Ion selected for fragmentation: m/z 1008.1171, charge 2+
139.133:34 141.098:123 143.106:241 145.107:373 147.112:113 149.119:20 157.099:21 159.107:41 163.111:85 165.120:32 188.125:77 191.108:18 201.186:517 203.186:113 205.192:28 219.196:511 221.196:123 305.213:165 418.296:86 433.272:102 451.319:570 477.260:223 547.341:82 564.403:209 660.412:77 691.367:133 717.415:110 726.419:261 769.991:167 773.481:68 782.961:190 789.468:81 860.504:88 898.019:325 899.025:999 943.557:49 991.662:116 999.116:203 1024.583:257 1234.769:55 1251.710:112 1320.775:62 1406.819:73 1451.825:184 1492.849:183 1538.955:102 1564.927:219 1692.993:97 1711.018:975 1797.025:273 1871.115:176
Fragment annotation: y1 451.319, y2 564.403, y6 991.662, y8 1538.955, y8(2+) 769.991, b2 477.260, b4 1024.583, b6 1251.710, b8 1451.825, b8(2+) 726.419, b9 1564.927, b9(2+) 782.961, b8-H2O(2+) 717.415, precursor-H2O(2+) 999.116, whole tag 305.213
Best hit: (itraq8)-GDK(itraq8)DVQTVIK(itraq8) (fairly high)
Modifications: an iTRAQ 8-plex tag on the N-terminus, an iTRAQ 8-plex tag on K3 and an iTRAQ 8-plex tag on K10
Elemental formula: C68[13C]21H155N22[15N]3O26
Monoisotopic mass: 2014.2191 Da
Explained intensity: 32%
Bond coverage: 5 of 9
Precursor neutral mass: 2014.220 Da
Residues whose order the peaks leave open: G1-D2, K3-D4, V5-Q6, T7-V8

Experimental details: The study covers Lupinus albus and Lupinus mutabilis. Recorded for this sample: material: embryonic axes; time: 96 h in vitro culture; medium: Heller medium. The digest was prepared with trypsin. Spectra from Q Exactive.